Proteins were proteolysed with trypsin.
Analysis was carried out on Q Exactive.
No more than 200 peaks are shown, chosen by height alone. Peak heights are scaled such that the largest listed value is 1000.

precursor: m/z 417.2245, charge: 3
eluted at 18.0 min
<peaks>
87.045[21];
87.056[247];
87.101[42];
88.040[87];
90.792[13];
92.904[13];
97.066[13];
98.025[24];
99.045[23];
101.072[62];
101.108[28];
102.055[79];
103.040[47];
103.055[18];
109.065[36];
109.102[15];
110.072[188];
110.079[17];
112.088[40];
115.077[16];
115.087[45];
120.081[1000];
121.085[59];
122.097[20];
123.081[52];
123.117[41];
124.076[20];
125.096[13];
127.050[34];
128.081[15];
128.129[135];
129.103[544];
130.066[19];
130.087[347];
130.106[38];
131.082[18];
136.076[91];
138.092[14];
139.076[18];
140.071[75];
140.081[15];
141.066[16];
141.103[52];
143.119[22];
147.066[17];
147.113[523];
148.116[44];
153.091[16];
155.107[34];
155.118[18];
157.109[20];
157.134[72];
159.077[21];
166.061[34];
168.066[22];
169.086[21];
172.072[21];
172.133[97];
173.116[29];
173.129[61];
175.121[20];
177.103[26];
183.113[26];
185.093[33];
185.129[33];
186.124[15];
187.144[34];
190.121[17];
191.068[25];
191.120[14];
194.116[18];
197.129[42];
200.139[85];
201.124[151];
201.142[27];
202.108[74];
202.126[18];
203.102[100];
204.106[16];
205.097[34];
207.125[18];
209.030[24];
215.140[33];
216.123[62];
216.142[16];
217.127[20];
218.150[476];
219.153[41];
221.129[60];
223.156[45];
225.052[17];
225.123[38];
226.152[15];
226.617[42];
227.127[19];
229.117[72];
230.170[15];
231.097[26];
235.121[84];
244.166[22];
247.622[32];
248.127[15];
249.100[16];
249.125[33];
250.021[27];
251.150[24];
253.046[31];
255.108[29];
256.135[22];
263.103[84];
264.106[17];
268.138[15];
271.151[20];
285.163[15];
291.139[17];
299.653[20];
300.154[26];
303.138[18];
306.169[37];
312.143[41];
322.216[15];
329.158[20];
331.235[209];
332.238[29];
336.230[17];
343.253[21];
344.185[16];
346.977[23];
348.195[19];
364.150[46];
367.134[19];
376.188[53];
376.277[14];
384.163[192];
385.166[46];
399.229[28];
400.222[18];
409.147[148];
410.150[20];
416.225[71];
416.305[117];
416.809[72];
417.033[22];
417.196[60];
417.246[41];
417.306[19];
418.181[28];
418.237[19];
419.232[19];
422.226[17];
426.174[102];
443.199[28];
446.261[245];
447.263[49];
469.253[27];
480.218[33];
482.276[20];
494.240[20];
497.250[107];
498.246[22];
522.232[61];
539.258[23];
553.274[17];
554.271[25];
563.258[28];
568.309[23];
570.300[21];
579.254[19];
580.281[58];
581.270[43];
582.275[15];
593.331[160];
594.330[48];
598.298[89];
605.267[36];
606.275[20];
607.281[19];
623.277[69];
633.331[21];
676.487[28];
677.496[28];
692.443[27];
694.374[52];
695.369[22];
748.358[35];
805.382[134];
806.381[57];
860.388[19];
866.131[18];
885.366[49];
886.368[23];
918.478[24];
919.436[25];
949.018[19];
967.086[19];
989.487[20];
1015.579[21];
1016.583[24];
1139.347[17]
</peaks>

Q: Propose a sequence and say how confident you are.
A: NGDRITFDIAK [99%]

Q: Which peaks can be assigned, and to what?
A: 87.056 a1 | 88.040 imm. D | 101.108 imm. K | 112.088 imm. R-NH3 | 120.081 imm. F | 121.085 imm. F isotope | 129.103 y1-H2O | 130.087 y1-NH3 | 130.106 y1-H2O isotope | 147.113 y1 | 148.116 y1 isotope | 157.134 internal-IA-CO | 172.072 b2 | 185.129 internal-IA | 187.144 internal-IT-CO | 197.129 internal-IT-H2O | 200.139 y2-H2O | 201.124 y2-NH3 | 201.142 y2-H2O isotope | 202.126 y2-NH3 isotope | 215.140 internal-IT | 218.150 y2 | 219.153 y2 isotope | 221.129 internal-TF-CO | 229.117 internal-DI | 249.125 internal-TF | 263.103 internal-FD | 264.106 internal-FD isotope | 300.154 internal-DIA | 329.158 internal-GDR | 331.235 y3 | 332.238 y3 isotope | 364.150 internal-TFD | 376.188 internal-FDI | 426.174 b4-NH3 | 443.199 b4 | 446.261 y4 | 447.263 y4 isotope | 539.258 b5-NH3 | 568.309 y10 2+ | 593.331 y5 | 594.330 y5 isotope | 694.374 y6 | 919.436 b8

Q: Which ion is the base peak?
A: It is imm. F at m/z 120.081: the immonium ion of phenylalanine.